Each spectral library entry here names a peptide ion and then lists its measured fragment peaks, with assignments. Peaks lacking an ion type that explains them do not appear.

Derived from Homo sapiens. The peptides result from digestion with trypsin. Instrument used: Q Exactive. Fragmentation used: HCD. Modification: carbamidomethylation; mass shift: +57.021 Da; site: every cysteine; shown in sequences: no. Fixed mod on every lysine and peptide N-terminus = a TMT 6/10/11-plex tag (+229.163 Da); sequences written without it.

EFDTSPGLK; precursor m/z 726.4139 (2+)
1. 120.081|24 (immonium F)
2. 155.081|17 (internal PG)
3. 217.081|19 (internal DT)
4. 230.170|999 (whole tag)
5. 268.163|21 (internal PGL)
6. 331.217|206 (a1)
7. 359.212|324 (b1)
8. 376.275|614 (y1)
9. 478.289|26 (a2)
10. 489.358|52 (y2)
11. 506.280|134 (b2)
12. 546.381|28 (y3)
13. 621.308|541 (b3)
14. 643.434|624 (y4)
15. 717.405|117 (precursor-H2O^2)
16. 722.357|204 (b4)
17. 730.466|165 (y5)
18. 781.390|145 (a5)
19. 791.381|25 (b5-H2O)
20. 809.387|188 (b5)
21. 831.511|199 (y6)
22. 946.542|33 (y7)
23. 963.456|36 (b7)
24. 1076.547|75 (b8)
25. 1093.605|131 (y8)
Confidence: 99%

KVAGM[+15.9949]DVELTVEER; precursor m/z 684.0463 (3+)
1. 158.092|78 (y1-NH3)
2. 175.119|265 (y1)
3. 230.170|329 (whole tag)
4. 287.135|26 (y2-NH3)
5. 294.218|91 (b1^2)
6. 304.161|311 (y2)
7. 343.752|105 (b2^2)
8. 379.270|102 (b3^2)
9. 407.780|130 (b4^2)
10. 416.174|14 (y3-NH3)
11. 433.203|23 (y3)
12. 532.273|18 (y4)
13. 538.813|186 (b6^2)
14. 587.428|29 (b1)
15. 588.347|28 (b7^2)
16. 633.320|101 (y5)
17. 652.868|136 (b8^2)
18. 662.713|999 (precursor-CH4SO^3)
19. 709.407|48 (b9^2)
20. 746.401|133 (y6)
21. 875.451|131 (y7)
22. 974.519|202 (y8)
23. 1012.618|47 (b6-CH4SO)
24. 1089.545|99 (y9)
25. 1229.604|73 (y11-CH4SO)
26. 1300.640|86 (y12-CH4SO)
27. 1399.703|65 (y13-CH4SO)
Confidence: 99%

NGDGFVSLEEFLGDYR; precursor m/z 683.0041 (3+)
1. 120.081|383 (immonium F)
2. 136.076|89 (immonium Y)
3. 157.109|10 (y1-H2O)
4. 158.093|54 (y1-NH3)
5. 169.097|47 (internal VS-H2O)
6. 173.129|164 (internal SL-CO)
7. 175.119|149 (y1)
8. 187.108|29 (internal VS)
9. 201.124|70 (internal SL)
10. 215.140|27 (internal LE-CO)
11. 230.170|63 (whole tag)
12. 231.098|14 (internal EE-CO)
13. 233.165|42 (internal FL-CO)
14. 241.082|54 (internal EE-H2O)
15. 243.134|48 (internal LE)
16. 249.124|29 (internal EF-CO)
17. 259.093|86 (internal EE)
18. 259.105|11 (internal EF-H2O)
19. 261.160|12 (internal FL)
20. 277.118|14 (internal EF)
21. 286.140|30 (internal LGD)
22. 321.156|105 (y2-NH3)
23. 330.166|27 (internal SLE)
24. 338.183|999 (y2)
25. 344.213|51 (b1)
26. 372.175|12 (internal LEE)
27. 388.151|29 (internal EEF-H2O)
28. 401.236|30 (b2)
29. 406.163|16 (internal EEF)
30. 436.182|13 (y3-NH3)
31. 453.209|15 (y3)
32. 493.204|27 (y4-NH3)
33. 510.231|196 (y4)
34. 516.262|264 (b3)
35. 573.284|505 (b4)
36. 606.287|13 (y5-NH3)
37. 623.314|117 (y5)
38. 692.357|372 (a5)
39. 720.352|685 (b5)
40. 770.383|176 (y6)
41. 791.424|67 (a6)
42. 819.421|245 (b6)
43. 878.457|29 (a7)
44. 888.443|308 (b7-H2O)
45. 899.428|136 (y7)
46. 906.453|180 (b7)
47. 991.538|23 (a8)
48. 1001.522|28 (b8-H2O)
49. 1010.459|16 (y8-H2O)
50. 1019.538|14 (b8)
51. 1028.468|120 (y8)
52. 1141.557|28 (y9)
53. 1148.581|42 (b9)
54. 1228.588|53 (y10)
55. 1277.619|35 (b10)
Confidence: 99%

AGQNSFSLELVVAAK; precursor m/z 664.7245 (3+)
1. 120.081|311 (immonium F)
2. 143.118|26 (internal VA-CO)
3. 171.113|27 (internal VA)
4. 171.149|47 (internal VV-CO)
5. 173.128|154 (internal SL-CO)
6. 183.113|22 (internal SL-H2O)
7. 185.165|48 (internal LV-CO)
8. 199.144|35 (internal VV)
9. 201.124|145 (internal SL)
10. 207.113|22 (internal SF-CO)
11. 213.160|46 (internal LV)
12. 215.139|81 (internal LE-CO)
13. 217.097|70 (internal SF-H2O)
14. 230.170|406 (whole tag)
15. 235.108|20 (internal SF)
16. 243.134|200 (internal LE)
17. 273.212|24 (a1)
18. 301.207|59 (b1)
19. 330.165|127 (internal SLE)
20. 342.202|20 (internal ELV)
21. 356.218|26 (internal LEL)
22. 358.228|90 (b2)
23. 376.276|745 (y1)
24. 447.313|999 (y2)
25. 458.290|38 (a3)
26. 486.288|159 (b3)
27. 518.350|999 (y3)
28. 572.336|29 (a4)
29. 600.327|311 (b4)
30. 617.418|903 (y4)
31. 659.367|62 (a5)
32. 669.352|191 (b5-H2O)
33. 687.362|508 (b5)
34. 716.487|261 (y5)
35. 806.437|120 (a6)
36. 816.422|44 (b6-H2O)
37. 829.570|76 (y6)
38. 834.430|406 (b6)
39. 893.466|49 (a7)
40. 903.452|659 (b7-H2O)
41. 921.462|531 (b7)
42. 958.612|36 (y7)
43. 1006.549|47 (a8)
44. 1016.534|51 (b8-H2O)
45. 1034.547|175 (b8)
46. 1135.600|57 (a9)
47. 1163.589|576 (b9)
48. 1276.673|107 (b10)
49. 1375.743|24 (b11)
Confidence: 99%

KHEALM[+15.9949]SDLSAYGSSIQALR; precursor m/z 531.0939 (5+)
1. 136.076|999 (immonium Y)
2. 158.092|98 (y1-NH3)
3. 175.119|400 (y1)
4. 230.170|261 (whole tag)
5. 271.176|85 (y2-NH3)
6. 288.203|131 (y2)
7. 313.187|50 (internal IQA)
8. 342.213|56 (y3-NH3)
9. 359.240|371 (y3)
10. 362.747|61 (b2^2)
11. 427.268|181 (b3^2)
12. 462.786|195 (b4^2)
13. 469.289|140 (y4-H2O)
14. 470.270|241 (y4-NH3)
15. 487.299|942 (y4)
16. 519.328|209 (b5^2)
17. 587.428|48 (b1)
18. 600.384|208 (y5)
19. 687.414|145 (y6)
20. 774.446|81 (y7)
21. 831.470|106 (y8)
22. 853.525|25 (b3)
Confidence: 90%